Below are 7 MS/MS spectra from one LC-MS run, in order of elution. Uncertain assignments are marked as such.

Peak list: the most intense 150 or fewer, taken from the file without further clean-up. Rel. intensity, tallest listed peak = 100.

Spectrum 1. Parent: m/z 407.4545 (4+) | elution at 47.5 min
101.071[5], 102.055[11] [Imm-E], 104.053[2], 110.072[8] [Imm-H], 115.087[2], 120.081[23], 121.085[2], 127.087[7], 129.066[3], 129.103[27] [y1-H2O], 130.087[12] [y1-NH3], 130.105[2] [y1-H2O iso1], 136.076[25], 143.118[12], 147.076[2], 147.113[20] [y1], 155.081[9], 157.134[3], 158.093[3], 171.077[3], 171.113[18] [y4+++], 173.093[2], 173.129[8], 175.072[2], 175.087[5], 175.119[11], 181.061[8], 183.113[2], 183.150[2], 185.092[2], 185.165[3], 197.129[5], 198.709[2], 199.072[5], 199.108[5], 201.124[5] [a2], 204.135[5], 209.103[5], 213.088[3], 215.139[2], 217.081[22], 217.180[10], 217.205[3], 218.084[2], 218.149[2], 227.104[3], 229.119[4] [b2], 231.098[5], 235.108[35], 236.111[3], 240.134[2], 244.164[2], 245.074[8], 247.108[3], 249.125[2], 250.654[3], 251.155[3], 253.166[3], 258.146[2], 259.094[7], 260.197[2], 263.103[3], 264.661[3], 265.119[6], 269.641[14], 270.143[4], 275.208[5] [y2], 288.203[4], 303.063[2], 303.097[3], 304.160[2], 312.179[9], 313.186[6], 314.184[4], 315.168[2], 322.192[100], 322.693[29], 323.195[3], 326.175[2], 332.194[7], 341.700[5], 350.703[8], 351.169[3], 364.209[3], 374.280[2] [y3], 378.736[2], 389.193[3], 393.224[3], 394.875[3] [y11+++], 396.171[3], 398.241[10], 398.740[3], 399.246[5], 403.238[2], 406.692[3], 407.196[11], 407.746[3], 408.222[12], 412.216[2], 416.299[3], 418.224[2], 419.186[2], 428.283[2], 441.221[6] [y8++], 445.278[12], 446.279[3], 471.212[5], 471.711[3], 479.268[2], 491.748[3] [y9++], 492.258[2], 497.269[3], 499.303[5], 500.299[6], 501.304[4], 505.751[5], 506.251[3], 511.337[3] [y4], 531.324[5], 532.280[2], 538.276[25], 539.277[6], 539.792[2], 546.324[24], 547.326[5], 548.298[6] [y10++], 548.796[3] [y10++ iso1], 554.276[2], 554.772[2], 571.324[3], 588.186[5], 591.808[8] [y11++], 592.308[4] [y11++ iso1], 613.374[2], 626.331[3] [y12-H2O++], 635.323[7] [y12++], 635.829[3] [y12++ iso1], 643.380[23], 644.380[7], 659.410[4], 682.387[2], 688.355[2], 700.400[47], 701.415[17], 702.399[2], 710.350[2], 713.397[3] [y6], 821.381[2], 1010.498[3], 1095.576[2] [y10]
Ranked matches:
1. IDESSLTGE(-18.01)SDHVKK: 0.25
2. IDESSLTGESD(-18.01)HVKK: 0.05
3. IDESSLT(-18.01)GESDHVKK: 0.05

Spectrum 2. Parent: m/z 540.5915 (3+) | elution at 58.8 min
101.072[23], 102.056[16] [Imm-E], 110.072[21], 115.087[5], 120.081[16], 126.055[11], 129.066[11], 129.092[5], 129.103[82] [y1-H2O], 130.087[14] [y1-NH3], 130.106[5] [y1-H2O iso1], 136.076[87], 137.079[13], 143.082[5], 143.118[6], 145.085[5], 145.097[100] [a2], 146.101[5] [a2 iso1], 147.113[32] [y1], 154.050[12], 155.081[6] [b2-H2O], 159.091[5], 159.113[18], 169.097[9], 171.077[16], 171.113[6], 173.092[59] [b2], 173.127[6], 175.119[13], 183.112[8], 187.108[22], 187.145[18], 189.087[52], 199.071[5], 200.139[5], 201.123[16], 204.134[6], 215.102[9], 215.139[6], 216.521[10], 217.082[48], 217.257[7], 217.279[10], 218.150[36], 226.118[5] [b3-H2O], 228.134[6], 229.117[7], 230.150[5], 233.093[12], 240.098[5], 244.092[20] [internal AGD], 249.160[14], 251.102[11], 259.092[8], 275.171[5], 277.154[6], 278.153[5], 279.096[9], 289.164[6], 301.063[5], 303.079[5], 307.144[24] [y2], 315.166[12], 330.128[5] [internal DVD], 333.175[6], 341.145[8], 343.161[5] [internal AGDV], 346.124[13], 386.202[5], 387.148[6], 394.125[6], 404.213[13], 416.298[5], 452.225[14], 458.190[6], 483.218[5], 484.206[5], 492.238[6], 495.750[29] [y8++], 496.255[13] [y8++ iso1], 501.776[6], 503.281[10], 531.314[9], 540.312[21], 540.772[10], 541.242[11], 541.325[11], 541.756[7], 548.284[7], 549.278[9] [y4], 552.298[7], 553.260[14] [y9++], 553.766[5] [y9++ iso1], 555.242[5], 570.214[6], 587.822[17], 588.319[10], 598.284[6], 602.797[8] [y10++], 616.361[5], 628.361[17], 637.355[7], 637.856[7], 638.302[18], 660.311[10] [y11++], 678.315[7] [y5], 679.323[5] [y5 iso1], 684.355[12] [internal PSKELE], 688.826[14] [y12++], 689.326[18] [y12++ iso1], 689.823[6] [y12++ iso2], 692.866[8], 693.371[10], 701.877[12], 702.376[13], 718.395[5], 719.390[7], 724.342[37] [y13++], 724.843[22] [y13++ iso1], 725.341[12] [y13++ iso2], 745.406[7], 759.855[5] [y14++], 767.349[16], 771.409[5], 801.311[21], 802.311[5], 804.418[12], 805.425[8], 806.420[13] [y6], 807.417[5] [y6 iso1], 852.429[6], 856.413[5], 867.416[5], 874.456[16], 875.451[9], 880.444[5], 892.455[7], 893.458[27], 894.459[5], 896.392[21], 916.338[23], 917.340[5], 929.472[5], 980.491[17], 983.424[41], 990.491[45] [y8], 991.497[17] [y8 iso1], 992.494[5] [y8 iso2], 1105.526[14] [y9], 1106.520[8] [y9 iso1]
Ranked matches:
1. TAAGDVDPSKELEC(+57.02)K: 0.99
Chemical formula: C66H110N18O27S
Monoisotopic mass: 1618.7509 Da
Error: +1.1 ppm
Order not shown by the fragments: P8-S9, L12-E13

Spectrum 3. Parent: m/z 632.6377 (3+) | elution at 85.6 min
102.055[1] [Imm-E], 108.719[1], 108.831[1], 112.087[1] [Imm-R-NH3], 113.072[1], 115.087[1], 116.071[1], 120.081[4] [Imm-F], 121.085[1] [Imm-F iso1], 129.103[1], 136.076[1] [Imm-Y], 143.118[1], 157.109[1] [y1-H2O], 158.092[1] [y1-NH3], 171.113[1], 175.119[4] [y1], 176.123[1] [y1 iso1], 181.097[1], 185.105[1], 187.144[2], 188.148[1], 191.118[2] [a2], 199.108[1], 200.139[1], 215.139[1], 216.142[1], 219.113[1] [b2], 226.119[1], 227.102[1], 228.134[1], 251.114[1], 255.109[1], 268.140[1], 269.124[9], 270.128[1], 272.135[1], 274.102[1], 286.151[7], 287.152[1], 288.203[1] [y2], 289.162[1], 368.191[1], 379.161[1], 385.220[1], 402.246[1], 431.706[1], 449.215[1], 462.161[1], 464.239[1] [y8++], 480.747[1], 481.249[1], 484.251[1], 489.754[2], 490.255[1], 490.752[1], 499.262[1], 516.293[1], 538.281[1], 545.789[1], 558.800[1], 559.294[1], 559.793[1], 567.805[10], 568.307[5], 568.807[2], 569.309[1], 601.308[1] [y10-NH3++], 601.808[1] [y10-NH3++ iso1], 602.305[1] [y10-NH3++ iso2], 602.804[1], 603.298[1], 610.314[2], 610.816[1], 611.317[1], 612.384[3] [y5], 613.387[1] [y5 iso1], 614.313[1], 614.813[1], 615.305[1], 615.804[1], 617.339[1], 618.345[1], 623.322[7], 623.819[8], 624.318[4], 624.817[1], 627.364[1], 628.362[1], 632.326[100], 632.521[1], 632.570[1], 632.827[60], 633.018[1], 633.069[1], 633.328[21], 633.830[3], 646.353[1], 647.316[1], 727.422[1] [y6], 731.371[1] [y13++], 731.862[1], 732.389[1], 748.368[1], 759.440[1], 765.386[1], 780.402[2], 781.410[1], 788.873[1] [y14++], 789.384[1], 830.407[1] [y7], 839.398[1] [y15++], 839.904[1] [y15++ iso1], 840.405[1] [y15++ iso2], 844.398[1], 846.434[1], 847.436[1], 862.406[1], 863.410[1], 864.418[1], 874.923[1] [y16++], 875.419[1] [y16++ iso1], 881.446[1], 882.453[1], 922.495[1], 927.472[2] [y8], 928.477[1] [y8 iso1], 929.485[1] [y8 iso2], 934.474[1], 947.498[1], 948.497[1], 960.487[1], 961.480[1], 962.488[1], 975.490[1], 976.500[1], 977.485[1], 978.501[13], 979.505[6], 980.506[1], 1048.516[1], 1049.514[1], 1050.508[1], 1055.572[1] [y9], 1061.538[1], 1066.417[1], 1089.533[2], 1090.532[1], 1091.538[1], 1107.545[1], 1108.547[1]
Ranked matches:
1. FATDGEGYKPCDPQVIR: 0.99
Chemical formula: C83H126N22O27S
Monoisotopic mass: 1894.8883 Da
Error: +1.5 ppm
Order not shown by the fragments: G5-Y8, P13-V15

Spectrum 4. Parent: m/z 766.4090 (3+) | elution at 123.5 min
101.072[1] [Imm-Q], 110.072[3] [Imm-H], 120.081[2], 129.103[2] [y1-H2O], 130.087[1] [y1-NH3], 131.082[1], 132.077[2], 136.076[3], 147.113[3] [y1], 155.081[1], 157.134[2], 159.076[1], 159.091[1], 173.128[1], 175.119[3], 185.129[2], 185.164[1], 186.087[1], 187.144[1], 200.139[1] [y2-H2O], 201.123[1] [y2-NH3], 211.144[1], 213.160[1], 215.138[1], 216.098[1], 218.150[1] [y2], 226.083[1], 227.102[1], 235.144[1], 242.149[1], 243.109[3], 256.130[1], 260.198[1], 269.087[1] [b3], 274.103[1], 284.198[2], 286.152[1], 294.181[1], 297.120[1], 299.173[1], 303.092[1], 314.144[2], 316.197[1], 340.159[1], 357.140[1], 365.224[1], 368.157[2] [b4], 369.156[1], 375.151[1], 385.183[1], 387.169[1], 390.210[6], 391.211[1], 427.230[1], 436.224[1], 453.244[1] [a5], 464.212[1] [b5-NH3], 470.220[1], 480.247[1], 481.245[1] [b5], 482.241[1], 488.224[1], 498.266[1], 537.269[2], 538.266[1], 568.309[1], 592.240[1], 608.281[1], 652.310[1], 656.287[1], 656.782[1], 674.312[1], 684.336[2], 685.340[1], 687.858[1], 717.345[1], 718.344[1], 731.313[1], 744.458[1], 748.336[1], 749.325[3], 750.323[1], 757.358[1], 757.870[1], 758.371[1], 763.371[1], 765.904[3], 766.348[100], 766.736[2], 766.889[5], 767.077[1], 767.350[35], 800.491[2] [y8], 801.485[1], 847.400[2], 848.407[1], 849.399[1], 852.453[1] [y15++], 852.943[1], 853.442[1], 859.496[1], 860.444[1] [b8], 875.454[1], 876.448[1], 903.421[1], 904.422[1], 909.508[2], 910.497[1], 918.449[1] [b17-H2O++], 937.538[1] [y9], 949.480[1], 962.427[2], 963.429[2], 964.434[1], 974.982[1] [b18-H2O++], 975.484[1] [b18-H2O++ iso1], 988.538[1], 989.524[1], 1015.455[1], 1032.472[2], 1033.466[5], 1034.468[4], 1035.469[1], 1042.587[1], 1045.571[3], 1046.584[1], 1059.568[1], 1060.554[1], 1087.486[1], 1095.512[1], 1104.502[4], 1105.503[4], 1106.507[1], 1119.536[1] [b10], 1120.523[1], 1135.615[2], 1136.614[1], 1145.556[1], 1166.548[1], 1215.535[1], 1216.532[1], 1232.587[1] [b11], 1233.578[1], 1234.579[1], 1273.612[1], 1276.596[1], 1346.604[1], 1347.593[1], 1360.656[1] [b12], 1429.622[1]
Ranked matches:
1. D(-18.01)GNVLLHEMQIQHPTASLIAK: 0.85
Chemical formula: C101H165N29O30S
Monoisotopic mass: 2296.1998 Da
Error: +2.3 ppm
Order not shown by the fragments: D1-N3, H7-E8, M9-Q10, P14-I19

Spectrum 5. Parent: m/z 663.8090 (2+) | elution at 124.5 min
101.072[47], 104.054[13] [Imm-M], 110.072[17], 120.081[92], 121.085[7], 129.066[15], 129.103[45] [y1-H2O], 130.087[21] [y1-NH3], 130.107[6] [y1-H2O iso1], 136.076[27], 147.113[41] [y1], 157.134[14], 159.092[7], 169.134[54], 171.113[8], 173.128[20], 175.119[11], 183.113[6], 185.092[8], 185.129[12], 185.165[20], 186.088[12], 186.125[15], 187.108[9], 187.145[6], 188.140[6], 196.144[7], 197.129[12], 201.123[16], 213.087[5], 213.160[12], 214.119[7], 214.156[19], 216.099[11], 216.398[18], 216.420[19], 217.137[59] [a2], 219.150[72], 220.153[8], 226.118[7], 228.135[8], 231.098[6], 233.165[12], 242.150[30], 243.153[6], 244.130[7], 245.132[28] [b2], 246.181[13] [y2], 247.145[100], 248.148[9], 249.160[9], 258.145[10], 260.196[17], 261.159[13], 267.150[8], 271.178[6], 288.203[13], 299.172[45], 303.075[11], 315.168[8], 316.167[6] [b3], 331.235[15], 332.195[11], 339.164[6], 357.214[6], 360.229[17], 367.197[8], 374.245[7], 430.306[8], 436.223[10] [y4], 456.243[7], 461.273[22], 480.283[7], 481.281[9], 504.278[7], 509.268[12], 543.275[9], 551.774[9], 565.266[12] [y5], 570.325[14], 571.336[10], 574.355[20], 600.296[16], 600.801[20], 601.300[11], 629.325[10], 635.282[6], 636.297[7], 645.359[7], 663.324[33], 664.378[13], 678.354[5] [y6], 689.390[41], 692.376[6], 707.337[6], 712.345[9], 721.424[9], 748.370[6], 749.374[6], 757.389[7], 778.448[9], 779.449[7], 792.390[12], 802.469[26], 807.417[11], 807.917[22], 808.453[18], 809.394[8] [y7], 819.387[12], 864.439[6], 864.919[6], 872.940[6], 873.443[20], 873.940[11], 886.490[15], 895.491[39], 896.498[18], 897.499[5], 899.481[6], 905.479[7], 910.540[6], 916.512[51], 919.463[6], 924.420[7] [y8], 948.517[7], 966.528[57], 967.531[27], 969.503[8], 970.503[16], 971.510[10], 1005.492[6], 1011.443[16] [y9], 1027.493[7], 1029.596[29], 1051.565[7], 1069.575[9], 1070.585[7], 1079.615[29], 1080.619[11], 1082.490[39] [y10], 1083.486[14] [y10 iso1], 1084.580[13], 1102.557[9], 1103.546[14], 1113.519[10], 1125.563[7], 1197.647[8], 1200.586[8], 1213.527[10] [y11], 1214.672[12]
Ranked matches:
1. LMASDMIESCVK: 0.90
Chemical formula: C54H95N13O19S3
Monoisotopic mass: 1325.6029 Da
Error: +0.4 ppm
Order not shown by the fragments: S9-C10

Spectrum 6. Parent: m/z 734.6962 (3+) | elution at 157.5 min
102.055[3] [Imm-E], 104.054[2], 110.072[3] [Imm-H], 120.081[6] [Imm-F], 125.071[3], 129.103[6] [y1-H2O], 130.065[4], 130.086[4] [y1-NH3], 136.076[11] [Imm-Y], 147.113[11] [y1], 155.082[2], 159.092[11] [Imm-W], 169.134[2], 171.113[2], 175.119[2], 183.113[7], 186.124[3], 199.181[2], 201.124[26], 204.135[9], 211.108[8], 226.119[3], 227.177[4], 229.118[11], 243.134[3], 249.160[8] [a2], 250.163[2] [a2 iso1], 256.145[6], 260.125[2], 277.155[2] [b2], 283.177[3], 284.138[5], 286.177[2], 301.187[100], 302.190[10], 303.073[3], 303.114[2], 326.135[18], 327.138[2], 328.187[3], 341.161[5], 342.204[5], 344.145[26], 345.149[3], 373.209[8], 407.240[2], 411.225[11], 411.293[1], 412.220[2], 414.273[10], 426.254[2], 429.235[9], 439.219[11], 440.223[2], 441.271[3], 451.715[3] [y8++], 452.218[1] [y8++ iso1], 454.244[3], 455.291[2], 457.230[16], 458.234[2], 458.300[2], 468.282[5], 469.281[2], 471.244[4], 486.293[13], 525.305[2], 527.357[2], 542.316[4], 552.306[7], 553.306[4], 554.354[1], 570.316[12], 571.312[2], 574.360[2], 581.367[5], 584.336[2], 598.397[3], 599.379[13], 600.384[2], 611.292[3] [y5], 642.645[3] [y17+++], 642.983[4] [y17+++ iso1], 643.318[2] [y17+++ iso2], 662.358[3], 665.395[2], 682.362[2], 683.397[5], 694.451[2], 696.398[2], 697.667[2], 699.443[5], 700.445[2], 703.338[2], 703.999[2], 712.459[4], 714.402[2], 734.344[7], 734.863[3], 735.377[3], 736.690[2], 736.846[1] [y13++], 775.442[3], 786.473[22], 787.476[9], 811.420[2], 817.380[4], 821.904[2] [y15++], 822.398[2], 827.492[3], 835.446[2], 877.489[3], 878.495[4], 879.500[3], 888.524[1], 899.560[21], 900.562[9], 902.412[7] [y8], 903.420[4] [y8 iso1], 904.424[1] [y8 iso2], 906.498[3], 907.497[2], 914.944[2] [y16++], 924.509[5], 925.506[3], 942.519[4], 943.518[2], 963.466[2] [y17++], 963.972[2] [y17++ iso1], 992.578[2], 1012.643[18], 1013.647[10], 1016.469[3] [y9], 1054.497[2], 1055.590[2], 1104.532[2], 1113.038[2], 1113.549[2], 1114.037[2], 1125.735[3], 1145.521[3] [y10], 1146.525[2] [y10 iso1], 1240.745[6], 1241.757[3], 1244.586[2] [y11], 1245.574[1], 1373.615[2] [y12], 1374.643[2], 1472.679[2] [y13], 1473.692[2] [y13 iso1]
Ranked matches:
1. LYPWGIVEVENPGHCDFVK: 0.90
Chemical formula: C103H148N24O28S
Monoisotopic mass: 2201.0616 Da
Error: +2.4 ppm
Order not shown by the fragments: L1-Y2, G5-I6, P12-H14, C15-V18

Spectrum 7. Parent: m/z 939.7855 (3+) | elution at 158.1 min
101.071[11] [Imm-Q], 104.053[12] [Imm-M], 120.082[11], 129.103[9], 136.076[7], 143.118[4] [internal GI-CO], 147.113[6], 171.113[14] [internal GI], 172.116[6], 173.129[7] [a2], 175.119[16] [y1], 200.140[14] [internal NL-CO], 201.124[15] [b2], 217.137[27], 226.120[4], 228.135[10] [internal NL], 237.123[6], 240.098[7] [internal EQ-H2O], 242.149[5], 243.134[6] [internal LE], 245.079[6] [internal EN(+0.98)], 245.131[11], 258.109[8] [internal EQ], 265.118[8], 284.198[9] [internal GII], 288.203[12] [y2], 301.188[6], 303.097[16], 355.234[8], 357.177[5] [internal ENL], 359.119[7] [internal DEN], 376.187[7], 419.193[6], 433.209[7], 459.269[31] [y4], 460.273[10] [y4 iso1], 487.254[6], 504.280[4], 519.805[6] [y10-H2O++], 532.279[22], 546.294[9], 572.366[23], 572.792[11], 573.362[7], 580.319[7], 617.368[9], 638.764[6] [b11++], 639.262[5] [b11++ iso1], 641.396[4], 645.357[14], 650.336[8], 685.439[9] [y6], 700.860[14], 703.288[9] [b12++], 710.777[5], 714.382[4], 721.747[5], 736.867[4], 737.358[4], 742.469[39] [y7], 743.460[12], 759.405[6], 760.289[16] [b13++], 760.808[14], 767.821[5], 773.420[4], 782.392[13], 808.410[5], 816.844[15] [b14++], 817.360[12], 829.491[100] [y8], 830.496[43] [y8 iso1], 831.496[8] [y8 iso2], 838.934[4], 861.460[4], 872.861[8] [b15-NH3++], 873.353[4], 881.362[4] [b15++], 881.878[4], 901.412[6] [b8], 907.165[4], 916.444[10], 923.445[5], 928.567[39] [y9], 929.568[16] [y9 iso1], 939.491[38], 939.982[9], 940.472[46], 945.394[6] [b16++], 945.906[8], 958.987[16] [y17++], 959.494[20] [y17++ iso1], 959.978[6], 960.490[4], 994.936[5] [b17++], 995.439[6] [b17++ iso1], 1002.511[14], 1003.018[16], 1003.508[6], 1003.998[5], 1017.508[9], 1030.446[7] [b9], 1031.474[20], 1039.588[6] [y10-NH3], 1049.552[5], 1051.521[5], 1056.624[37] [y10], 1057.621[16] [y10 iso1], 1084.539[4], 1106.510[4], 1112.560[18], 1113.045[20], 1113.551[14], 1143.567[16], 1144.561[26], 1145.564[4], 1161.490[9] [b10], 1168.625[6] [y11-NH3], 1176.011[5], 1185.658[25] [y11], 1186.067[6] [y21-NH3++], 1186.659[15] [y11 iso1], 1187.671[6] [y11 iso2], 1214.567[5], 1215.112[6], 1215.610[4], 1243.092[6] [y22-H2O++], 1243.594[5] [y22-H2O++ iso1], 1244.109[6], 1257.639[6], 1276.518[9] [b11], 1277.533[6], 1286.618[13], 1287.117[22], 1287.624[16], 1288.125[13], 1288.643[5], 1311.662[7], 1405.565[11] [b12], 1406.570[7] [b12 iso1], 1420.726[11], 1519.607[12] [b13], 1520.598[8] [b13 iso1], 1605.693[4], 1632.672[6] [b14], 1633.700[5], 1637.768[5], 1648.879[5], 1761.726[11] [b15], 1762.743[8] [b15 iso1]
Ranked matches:
1. VTNDAREN(+0.98)EMDENLEQVSGIIGNLR: 0.55
2. VTN(+0.98)DARENEMDENLEQVSGIIGNLR: 0.40

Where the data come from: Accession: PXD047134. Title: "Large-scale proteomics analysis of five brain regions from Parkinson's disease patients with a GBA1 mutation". In terms of species, the sample is from Homo sapiens. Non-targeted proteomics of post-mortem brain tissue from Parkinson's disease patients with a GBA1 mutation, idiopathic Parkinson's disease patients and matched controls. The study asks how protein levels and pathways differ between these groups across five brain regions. Sample details: material: brain tissue; clinical group: idiopathic Parkinson's disease. The protease used was trypsin. Measured on Q Exactive HF (HCD).